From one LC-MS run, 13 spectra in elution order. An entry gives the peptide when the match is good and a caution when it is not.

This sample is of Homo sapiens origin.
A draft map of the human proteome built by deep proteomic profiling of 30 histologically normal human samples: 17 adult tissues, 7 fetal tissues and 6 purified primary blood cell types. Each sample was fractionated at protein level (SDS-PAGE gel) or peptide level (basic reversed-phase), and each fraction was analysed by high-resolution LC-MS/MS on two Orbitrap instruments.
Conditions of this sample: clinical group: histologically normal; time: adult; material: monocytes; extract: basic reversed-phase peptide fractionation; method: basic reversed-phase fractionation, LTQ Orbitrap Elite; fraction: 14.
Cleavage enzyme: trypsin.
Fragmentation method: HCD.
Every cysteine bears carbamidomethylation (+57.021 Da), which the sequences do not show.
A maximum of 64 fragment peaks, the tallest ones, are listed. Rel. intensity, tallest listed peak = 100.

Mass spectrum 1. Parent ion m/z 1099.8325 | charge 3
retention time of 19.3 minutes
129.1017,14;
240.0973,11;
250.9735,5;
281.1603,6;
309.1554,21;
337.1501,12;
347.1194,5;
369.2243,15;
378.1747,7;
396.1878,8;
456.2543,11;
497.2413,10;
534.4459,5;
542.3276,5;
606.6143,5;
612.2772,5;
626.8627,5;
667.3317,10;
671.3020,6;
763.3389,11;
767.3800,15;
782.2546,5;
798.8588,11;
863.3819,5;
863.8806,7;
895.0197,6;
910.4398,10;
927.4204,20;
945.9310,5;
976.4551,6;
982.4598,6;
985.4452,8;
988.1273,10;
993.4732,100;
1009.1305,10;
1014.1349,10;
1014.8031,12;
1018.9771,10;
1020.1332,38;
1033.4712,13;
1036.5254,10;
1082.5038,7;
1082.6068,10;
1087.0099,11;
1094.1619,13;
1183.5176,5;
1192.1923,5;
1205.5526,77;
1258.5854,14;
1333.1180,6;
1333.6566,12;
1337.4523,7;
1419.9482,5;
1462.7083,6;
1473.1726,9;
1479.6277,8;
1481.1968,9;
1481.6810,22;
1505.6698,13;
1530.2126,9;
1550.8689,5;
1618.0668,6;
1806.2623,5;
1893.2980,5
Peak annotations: 369.2243 [y3+], 456.2543 [y4+], 767.3800 [y7+], 993.4732 [y9+], 497.2413 [y9++], 1205.5526 [y11+], 1333.6566 [y12+], 667.3317 [y12++], 1462.7083 [y13+], 910.4398 [y17++], 1087.0099 [y20++], 1258.5854 [y23++], 1481.1968 [y27++], 1020.1332 [y28+++], 240.0973 [b2+], 337.1501 [b3+], 976.4551 [y9-NH3+], 309.1554 [a3+], 1094.1619 [parent-NH3+++], 396.1878 [int. PPNS]
Rank 1: (-17.03)-QQPPNSFSQQHSETQGAEKPDPESSHSPPR
Conf.: fairly high

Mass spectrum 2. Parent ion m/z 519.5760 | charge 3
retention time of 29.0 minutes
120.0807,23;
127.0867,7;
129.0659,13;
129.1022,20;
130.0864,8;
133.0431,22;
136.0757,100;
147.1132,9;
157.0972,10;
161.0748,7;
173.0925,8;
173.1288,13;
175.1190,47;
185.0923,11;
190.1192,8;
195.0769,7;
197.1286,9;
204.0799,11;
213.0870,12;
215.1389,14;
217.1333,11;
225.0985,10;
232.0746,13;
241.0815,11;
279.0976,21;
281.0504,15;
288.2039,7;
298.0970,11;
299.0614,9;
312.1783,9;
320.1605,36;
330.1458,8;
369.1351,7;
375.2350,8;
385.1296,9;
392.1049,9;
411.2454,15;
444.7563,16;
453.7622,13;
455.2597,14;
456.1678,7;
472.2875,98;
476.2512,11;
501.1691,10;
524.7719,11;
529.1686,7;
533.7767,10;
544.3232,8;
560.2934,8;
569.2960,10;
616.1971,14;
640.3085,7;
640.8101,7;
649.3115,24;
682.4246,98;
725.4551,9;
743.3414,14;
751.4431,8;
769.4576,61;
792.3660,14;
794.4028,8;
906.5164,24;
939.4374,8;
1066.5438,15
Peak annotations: 175.1190 [y1+], 288.2039 [y2+], 375.2350 [y3+], 472.2875 [y4+], 682.4246 [y6+], 769.4576 [y7+], 906.5164 [y8+], 453.7622 [y8++], 1066.5438 [y9+], 533.7767 [y9++], 569.2960 [y10++], 649.3115 [y11++], 743.3414 [y13++], 129.0659 [b2+], 455.2597 [y4-NH3+], 751.4431 [y7-H2O+], 444.7563 [y8-H2O++], 524.7719 [y9-H2O++], 560.2934 [y10-H2O++], 640.3085 [y11-H2O++], 157.0972 [int. SP-CO], 185.0923 [int. SP], 204.0799 [int. CA-CO], 225.0985 [int. HS], 232.0746 [int. CA], 298.0970 [int. CH], 369.1351 [int. ACH], 385.1296 [int. CHS], 392.1049 [int. CAC], 456.1678 [int. ACHS], 529.1686 [int. CACH], 133.0431 [immonium C(cam)], 640.8101 [y11-H2O++ M+1]
Rank 1: AGMCACHSPLPSIR
Conf.: high

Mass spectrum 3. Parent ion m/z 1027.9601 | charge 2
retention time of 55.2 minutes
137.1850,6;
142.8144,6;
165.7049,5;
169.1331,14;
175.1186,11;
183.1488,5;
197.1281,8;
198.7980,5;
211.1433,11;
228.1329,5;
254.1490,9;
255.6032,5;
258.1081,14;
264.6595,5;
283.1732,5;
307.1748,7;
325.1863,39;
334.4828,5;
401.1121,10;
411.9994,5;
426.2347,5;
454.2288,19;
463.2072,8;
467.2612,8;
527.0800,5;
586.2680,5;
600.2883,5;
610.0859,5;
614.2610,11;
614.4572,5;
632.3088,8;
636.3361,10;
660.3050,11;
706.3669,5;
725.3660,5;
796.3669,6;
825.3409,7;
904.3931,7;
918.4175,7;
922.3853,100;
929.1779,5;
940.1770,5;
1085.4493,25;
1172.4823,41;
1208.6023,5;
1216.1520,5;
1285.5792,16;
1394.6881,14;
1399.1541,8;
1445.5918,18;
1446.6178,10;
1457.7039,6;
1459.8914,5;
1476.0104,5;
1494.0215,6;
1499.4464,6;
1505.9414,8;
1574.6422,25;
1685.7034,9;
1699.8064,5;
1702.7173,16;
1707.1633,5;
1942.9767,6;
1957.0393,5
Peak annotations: 175.1186 [y1+], 463.2072 [y3+], 825.3409 [y6+], 922.3853 [y7+], 1085.4493 [y8+], 1172.4823 [y9+], 1285.5792 [y10+], 1445.5918 [y11+], 1574.6422 [y12+], 1702.7173 [y13+], 254.1490 [b2+], 169.1331 [int. PV-CO], 197.1281 [int. PV], 228.1329 [int. VQ], 258.1081 [int. QE], 325.1863 [int. PVQ], 454.2288 [int. PVQE], 614.2610 [int. PVQEC]
Rank 1: (+43.01)-LPVQECLSYPTCTQCR
Conf.: high

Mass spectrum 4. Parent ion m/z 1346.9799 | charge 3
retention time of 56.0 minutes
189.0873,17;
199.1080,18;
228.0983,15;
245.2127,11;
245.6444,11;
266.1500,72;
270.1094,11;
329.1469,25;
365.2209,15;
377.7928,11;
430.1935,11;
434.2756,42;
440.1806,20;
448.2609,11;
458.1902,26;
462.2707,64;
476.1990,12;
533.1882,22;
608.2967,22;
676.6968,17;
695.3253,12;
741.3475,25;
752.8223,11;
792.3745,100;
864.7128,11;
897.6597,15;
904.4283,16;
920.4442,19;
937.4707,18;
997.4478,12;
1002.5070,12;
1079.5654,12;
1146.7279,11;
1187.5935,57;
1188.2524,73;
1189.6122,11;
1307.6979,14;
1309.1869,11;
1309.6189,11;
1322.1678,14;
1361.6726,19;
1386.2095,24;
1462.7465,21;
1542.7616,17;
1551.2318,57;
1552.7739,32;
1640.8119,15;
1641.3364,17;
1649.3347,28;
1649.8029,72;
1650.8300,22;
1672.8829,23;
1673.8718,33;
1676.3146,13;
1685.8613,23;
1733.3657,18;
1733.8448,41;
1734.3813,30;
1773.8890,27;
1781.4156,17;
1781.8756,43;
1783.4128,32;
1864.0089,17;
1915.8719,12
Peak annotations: 448.2609 [y4+], 608.2967 [y5+], 695.3253 [y6+], 792.3745 [y7+], 920.4442 [y8+], 1187.5935 [y11+], 1361.6726 [y13+], 1773.8890 [y17+], 1079.5654 [y20++], 1551.2318 [y27++], 1733.3657 [y31++], 1781.8756 [y32++], 189.0873 [b2+], 476.1990 [b5+], 741.3475 [b8+], 937.4707 [b10+], 1640.8119 [y29-NH3++], 1676.3146 [y30-NH3++], 228.0983 [b3-H2O+], 329.1469 [b4-H2O+], 458.1902 [b5-H2O+], 266.1500 [int. PPA], 365.2209 [int. PAPV], 462.2707 [int. PPAPV], 533.1882 [int. PSCGM]
Rank 1: STGTEPPAPVPYQNYYDREVTPLTSSPGIQPSCGMIK as its M+1 isotope
Conf.: fairly high

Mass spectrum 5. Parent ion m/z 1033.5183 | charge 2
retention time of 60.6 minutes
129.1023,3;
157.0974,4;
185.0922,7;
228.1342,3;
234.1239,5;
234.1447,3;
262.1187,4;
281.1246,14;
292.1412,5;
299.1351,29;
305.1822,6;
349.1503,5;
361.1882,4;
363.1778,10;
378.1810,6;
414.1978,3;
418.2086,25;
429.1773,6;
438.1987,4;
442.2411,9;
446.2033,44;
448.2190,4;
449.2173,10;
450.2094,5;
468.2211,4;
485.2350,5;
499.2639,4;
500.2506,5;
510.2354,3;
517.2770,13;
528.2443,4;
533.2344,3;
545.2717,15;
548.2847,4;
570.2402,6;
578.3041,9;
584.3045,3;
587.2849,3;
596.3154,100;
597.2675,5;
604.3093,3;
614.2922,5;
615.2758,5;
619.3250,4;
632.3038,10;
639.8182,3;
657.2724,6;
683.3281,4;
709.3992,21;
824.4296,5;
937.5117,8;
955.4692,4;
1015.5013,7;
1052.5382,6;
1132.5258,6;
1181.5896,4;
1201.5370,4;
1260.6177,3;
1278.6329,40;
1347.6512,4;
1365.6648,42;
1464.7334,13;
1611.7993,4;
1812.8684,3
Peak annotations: 234.1447 [y2+], 305.1822 [y3+], 442.2411 [y4+], 499.2639 [y5+], 596.3154 [y6+], 709.3992 [y7+], 824.4296 [y8+], 937.5117 [y9+], 1052.5382 [y10+], 1181.5896 [y11+], 1278.6329 [y12+], 639.8182 [y12++], 1365.6648 [y13+], 1464.7334 [y14+], 1611.7993 [y15+], 1812.8684 [y17+], 955.4692 [y18++], 157.0974 [b1+], 578.3041 [y6-H2O+], 1260.6177 [y12-H2O+], 1347.6512 [y13-H2O+], 438.1987 [b4-NH3+], 129.1023 [a1+], 185.0922 [int. PS], 234.1239 [int. NF-CO], 262.1187 [int. NF], 281.1246 [int. PSN-H2O], 292.1412 [int. PGH], 299.1351 [int. PSN], 349.1503 [int. SNF], 361.1882 [int. NFV], 363.1778 [int. PGHA], 446.2033 [int. PSNF], 448.2190 [int. SNFV], 450.2094 [int. PGHAS], 545.2717 [int. PSNFV], 570.2402 [int. PEDLD], 632.3038 [int. PSNFVS], 683.3281 [int. PEDLDI]
Rank 1: (+43.01)-IPSNFVSPEDLDIPGHASK
Conf.: high

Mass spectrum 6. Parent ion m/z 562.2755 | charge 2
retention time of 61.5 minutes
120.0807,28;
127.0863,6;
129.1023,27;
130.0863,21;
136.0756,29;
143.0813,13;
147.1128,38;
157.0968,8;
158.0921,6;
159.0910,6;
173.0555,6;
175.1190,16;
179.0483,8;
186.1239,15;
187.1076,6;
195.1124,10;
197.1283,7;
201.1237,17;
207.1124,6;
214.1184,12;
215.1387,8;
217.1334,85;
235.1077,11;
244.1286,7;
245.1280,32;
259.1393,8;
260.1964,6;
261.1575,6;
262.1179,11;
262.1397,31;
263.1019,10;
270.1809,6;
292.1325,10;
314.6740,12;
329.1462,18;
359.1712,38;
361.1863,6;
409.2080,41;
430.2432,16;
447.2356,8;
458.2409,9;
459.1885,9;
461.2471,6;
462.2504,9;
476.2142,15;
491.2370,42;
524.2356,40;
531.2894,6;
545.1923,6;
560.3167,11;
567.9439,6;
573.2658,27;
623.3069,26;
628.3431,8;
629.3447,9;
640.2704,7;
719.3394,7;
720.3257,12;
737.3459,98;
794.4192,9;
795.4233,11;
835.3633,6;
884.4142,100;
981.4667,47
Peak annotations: 147.1128 [y1+], 262.1397 [y2+], 409.2080 [y3+], 524.2356 [y4+], 623.3069 [y5+], 737.3459 [y6+], 884.4142 [y7+], 981.4667 [y8+], 491.2370 [y8++], 143.0813 [b1+], 129.1023 [y1-H2O+], 130.0863 [y1-NH3+], 244.1286 [y2-H2O+], 719.3394 [y6-H2O+], 720.3257 [y6-NH3+], 186.1239 [int. NV-CO], 214.1184 [int. NV], 217.1334 [int. PF-CO], 235.1077 [int. DF-CO], 245.1280 [int. PF], 262.1179 [int. FN], 263.1019 [int. DF], 329.1462 [int. NVD], 359.1712 [int. PFN], 361.1863 [int. FNV], 458.2409 [int. PFNV], 476.2142 [int. FNVD], 573.2658 [int. PFNVD], 120.0807 [immonium F]
Rank 1: (+43.01)-VPFNVDFDK
Conf.: high

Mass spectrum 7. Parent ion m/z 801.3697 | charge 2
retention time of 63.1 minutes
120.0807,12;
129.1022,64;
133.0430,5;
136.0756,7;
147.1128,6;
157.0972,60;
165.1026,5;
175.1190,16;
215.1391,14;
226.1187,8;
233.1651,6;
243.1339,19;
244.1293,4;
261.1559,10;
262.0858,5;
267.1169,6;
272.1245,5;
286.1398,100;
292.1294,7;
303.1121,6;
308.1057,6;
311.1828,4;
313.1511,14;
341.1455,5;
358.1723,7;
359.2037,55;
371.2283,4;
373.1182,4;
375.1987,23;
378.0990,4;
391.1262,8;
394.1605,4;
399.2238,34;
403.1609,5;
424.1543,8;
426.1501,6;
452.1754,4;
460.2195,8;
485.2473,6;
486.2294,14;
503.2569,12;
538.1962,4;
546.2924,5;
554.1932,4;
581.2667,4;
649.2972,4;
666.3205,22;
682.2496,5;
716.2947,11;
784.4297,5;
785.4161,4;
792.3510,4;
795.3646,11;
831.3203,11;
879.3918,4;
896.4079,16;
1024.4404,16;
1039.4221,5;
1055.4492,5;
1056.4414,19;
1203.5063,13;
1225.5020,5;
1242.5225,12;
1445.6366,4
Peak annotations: 147.1128 [y1+], 261.1559 [y2+], 375.1987 [y3+], 503.2569 [y4+], 666.3205 [y5+], 795.3646 [y6+], 896.4079 [y7+], 1056.4414 [y8+], 1203.5063 [y9+], 1445.6366 [y11+], 157.0972 [b1+], 286.1398 [b2+], 399.2238 [b3+], 546.2924 [b4+], 244.1293 [y2-NH3+], 358.1723 [y3-NH3+], 485.2473 [y4-H2O+], 486.2294 [y4-NH3+], 649.2972 [y5-NH3+], 879.3918 [y7-NH3+], 1039.4221 [y8-NH3+], 129.1022 [a1+], 371.2283 [a3+], 215.1391 [int. EL-CO], 243.1339 [int. EL], 262.0858 [int. CT], 292.1294 [int. YQ], 308.1057 [int. FC], 373.1182 [int. CTE-H2O], 391.1262 [int. CTE], 394.1605 [int. TEY], 538.1962 [int. FCTE], 554.1932 [int. CTEY], 120.0807 [immonium F], 133.0430 [immonium C(cam)], 136.0756 [immonium Y]
Rank 1: (+43.01)-IELFCTEYQNNK
Conf.: high

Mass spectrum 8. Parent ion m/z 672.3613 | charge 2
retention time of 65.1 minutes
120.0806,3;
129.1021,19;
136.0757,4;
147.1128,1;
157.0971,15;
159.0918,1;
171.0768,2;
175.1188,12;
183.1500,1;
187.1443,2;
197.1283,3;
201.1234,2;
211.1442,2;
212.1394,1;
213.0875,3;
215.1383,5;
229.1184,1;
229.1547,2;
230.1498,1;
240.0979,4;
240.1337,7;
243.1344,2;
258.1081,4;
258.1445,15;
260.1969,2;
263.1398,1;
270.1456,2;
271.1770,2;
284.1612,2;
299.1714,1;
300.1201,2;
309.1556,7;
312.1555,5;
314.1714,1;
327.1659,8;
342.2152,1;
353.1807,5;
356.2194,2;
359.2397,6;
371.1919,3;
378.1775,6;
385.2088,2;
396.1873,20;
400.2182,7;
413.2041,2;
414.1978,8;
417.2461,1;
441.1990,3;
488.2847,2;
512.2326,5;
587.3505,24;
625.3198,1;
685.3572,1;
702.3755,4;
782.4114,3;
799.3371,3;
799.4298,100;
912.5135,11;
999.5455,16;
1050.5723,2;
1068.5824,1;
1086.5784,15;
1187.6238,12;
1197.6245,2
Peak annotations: 175.1188 [y1+], 359.2397 [y3+], 488.2847 [y4+], 587.3505 [y5+], 702.3755 [y6+], 799.4298 [y7+], 400.2182 [y7++], 912.5135 [y8+], 999.5455 [y9+], 1086.5784 [y10+], 1187.6238 [y11+], 157.0971 [b1+], 258.1445 [b2+], 271.1770 [y2-NH3+], 342.2152 [y3-NH3+], 685.3572 [y6-NH3+], 240.1337 [b2-H2O+], 327.1659 [b3-H2O+], 414.1978 [b4-H2O+], 129.1021 [a1+], 230.1498 [a2+], 183.1500 [int. LP-CO], 201.1234 [int. SL], 211.1442 [int. LP], 213.0875 [int. PD], 229.1184 [int. VE], 312.1555 [int. PDV], 314.1714 [int. EAL], 385.2088 [int. SSLP], 413.2041 [int. SLPD], 441.1990 [int. PDVE], 512.2326 [int. PDVEA], 625.3198 [int. PDVEAL]
Rank 1: (+43.01)-LTSSLPDVEALR
Conf.: high

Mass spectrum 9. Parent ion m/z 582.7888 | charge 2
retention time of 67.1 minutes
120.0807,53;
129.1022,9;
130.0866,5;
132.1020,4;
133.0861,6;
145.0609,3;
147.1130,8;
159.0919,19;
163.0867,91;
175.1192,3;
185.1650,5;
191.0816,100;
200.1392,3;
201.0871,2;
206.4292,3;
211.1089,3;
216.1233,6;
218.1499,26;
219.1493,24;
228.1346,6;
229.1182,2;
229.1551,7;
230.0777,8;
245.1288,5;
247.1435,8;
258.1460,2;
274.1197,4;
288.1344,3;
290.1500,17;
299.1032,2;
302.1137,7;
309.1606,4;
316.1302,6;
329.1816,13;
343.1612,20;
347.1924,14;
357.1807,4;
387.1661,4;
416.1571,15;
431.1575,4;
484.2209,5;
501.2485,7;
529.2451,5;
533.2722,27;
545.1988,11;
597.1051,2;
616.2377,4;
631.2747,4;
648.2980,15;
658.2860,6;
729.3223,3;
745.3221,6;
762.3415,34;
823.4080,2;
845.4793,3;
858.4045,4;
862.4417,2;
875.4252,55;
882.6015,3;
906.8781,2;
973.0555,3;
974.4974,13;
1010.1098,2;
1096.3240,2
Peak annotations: 147.1130 [y1+], 218.1499 [y2+], 347.1924 [y3+], 533.2722 [y4+], 648.2980 [y5+], 762.3415 [y6+], 875.4252 [y7+], 974.4974 [y8+], 191.0816 [b1+], 290.1500 [b2+], 129.1022 [y1-H2O+], 130.0866 [y1-NH3+], 200.1392 [y2-H2O+], 329.1816 [y3-H2O+], 631.2747 [y5-NH3+], 745.3221 [y6-NH3+], 858.4045 [y7-NH3+], 163.0867 [a1+], 201.0871 [int. EA], 228.1346 [int. LN], 230.0777 [int. ND], 274.1197 [int. DW-CO], 288.1344 [int. WE-CO], 302.1137 [int. DW], 316.1302 [int. WE], 343.1612 [int. LND], 387.1661 [int. WEA], 416.1571 [int. NDW], 431.1575 [int. DWE], 545.1988 [int. NDWE], 120.0807 [immonium F], 159.0919 [immonium W]
Rank 1: (+43.01)-FVLNDWEAK
Conf.: high

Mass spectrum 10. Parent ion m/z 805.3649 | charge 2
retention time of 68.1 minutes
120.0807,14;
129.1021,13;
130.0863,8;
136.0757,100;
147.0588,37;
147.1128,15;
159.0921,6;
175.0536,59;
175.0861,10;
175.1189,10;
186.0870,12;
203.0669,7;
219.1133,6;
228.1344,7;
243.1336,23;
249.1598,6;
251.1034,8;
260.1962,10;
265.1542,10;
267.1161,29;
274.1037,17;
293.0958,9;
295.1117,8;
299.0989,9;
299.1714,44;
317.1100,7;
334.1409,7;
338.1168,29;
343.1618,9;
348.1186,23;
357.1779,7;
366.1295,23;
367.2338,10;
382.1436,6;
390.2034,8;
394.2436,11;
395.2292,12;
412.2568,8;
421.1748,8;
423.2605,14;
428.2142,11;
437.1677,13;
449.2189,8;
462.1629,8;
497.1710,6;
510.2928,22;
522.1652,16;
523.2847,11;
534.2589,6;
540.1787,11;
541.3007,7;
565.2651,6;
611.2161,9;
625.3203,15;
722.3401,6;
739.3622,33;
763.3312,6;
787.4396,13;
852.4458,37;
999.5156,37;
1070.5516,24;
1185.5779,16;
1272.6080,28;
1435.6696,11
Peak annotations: 147.1128 [y1+], 260.1962 [y2+], 423.2605 [y3+], 510.2928 [y4+], 625.3203 [y5+], 739.3622 [y6+], 852.4458 [y7+], 999.5156 [y8+], 1070.5516 [y9+], 1185.5779 [y10+], 1272.6080 [y11+], 1435.6696 [y12+], 175.0536 [b1+], 338.1168 [b2+], 540.1787 [b4+], 611.2161 [b5+], 129.1021 [y1-H2O+], 130.0863 [y1-NH3+], 722.3401 [y6-NH3+], 522.1652 [b4-H2O+], 147.0588 [a1+], 203.0669 [int. SD], 219.1133 [int. AF], 228.1344 [int. LN], 251.1034 [int. YS], 274.1037 [int. SDA], 299.0989 [int. NDS-H2O], 317.1100 [int. NDS], 334.1409 [int. DAF], 343.1618 [int. LND], 348.1186 [int. YSD-H2O], 366.1295 [int. YSD], 421.1748 [int. SDAF], 437.1677 [int. YSDA], 120.0807 [immonium F], 136.0757 [immonium Y]
Rank 1: (+43.01)-MYSDAFLNDSYLK
Conf.: high

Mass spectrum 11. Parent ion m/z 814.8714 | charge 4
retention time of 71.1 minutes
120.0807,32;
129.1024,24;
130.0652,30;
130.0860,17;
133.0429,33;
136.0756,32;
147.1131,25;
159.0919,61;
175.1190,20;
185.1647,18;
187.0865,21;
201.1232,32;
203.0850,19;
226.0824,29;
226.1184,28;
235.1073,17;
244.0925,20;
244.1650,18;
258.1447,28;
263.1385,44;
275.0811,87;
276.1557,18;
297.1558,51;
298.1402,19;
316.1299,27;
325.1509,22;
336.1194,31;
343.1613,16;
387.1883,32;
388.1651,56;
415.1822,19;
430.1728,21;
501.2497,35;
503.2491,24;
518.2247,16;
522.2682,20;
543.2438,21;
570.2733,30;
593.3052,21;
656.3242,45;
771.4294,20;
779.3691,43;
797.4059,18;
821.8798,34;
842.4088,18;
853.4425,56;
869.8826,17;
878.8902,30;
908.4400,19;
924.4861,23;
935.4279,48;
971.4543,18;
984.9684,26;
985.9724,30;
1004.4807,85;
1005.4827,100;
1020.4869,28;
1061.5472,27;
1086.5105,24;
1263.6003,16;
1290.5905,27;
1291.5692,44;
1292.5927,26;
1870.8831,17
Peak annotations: 147.1131 [y1+], 276.1557 [y2+], 853.4425 [y7+], 924.4861 [y8+], 1061.5472 [y9+], 1263.6003 [y11+], 878.8902 [y15++], 935.4279 [y16++], 984.9684 [y17++], 1020.4869 [y18++], 244.0925 [b2+], 343.1613 [b3+], 543.2438 [b5+], 656.3242 [b6+], 842.4088 [b7+], 971.4543 [b8+], 129.1024 [y1-H2O+], 130.0860 [y1-NH3+], 258.1447 [y2-H2O+], 387.1883 [y3-H2O+], 388.1651 [y3-NH3+], 501.2497 [y4-NH3+], 522.2682 [y9-H2O++], 869.8826 [y15-H2O++], 226.0824 [b2-H2O+], 325.1509 [b3-H2O+], 203.0850 [int. MA], 316.1299 [int. WE], 415.1822 [int. DVEA], 120.0807 [immonium F], 133.0429 [immonium C(cam)], 159.0919 [immonium W]
Rank 1: QDVEALWEN(+0.98)MAVIDCFASDHAPHTLEEK
Conf.: medium
Lower-ranked matches: QDVEALWENMAVIDCFASDHAPHTLEEK as its M+1 isotope (very low)
A deamidated peptide is hard to tell from a heavier isotope of the unmodified one.

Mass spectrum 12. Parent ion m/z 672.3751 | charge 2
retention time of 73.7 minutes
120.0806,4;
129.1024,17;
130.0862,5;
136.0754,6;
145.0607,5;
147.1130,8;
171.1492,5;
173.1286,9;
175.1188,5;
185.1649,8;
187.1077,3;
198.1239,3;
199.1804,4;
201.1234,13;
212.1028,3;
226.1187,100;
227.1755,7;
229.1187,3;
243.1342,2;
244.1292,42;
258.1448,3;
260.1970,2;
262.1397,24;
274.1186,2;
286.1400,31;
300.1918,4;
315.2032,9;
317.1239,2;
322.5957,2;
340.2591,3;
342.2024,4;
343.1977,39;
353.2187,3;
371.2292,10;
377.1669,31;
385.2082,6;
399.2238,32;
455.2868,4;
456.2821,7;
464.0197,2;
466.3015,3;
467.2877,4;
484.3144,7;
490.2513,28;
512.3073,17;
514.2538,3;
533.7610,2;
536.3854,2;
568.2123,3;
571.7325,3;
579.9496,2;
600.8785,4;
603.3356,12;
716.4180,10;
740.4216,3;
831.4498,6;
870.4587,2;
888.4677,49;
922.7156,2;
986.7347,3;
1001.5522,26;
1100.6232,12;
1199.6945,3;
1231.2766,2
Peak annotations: 147.1130 [y1+], 262.1397 [y2+], 377.1669 [y3+], 490.2513 [y4+], 603.3356 [y5+], 716.4180 [y6+], 831.4498 [y7+], 888.4677 [y8+], 1001.5522 [y9+], 1100.6232 [y10+], 1199.6945 [y11+], 145.0607 [b1+], 244.1292 [b2+], 343.1977 [b3+], 456.2821 [b4+], 129.1024 [y1-H2O+], 130.0862 [y1-NH3+], 870.4587 [y8-H2O+], 226.1187 [b2-H2O+], 315.2032 [a3+], 199.1804 [int. LL-CO], 201.1234 [int. DL-CO], 227.1755 [int. LL], 229.1187 [int. DL], 286.1400 [int. LGD], 340.2591 [int. LLI], 342.2024 [int. DLL], 385.2082 [int. VLGD], 399.2238 [int. LGDL], 455.2868 [int. DLLI]
Rank 1: (+43.01)-TVVLGDLLIDDK
Conf.: high

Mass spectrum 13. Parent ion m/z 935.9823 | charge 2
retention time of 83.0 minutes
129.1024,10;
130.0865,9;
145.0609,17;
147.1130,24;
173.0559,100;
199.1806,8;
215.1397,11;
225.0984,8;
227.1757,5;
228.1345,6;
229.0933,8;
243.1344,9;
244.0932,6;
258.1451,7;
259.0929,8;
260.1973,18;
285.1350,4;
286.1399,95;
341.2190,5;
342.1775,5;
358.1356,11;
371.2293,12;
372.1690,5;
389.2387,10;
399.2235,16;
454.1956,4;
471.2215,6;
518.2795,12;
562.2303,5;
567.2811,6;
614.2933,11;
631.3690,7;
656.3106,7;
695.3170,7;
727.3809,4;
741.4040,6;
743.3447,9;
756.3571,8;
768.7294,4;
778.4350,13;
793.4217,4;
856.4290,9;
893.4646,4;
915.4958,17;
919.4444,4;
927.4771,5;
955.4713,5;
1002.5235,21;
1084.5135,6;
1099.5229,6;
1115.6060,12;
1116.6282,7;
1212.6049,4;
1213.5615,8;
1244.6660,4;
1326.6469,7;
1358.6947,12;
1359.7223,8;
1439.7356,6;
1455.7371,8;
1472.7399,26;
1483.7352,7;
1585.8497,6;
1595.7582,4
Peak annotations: 147.1130 [y1+], 260.1973 [y2+], 389.2387 [y3+], 518.2795 [y4+], 631.3690 [y5+], 778.4350 [y6+], 915.4958 [y7+], 1002.5235 [y8+], 1115.6060 [y9+], 1244.6660 [y10+], 1358.6947 [y11+], 1472.7399 [y12+], 1585.8497 [y13+], 793.4217 [y13++], 173.0559 [b1+], 286.1399 [b2+], 399.2235 [b3+], 756.3571 [b6+], 129.1024 [y1-H2O+], 130.0865 [y1-NH3+], 1455.7371 [y12-NH3+], 145.0609 [a1+], 258.1451 [a2+], 371.2293 [a3+], 927.4771 [parent-NH3++], 199.1806 [int. LI-CO], 215.1397 [int. EL-CO], 225.0984 [int. SH], 227.1757 [int. LI], 228.1345 [int. IN], 229.0933 [int. NN], 243.1344 [int. EL], 244.0932 [int. NE], 259.0929 [int. EE], 285.1350 [int. HF], 341.2190 [int. LIN], 342.1775 [int. INN], 358.1356 [int. NNE], 372.1690 [int. SHF], 471.2215 [int. INNE]
Rank 1: (+43.01)-ELINNELSHFLEEIK
Conf.: high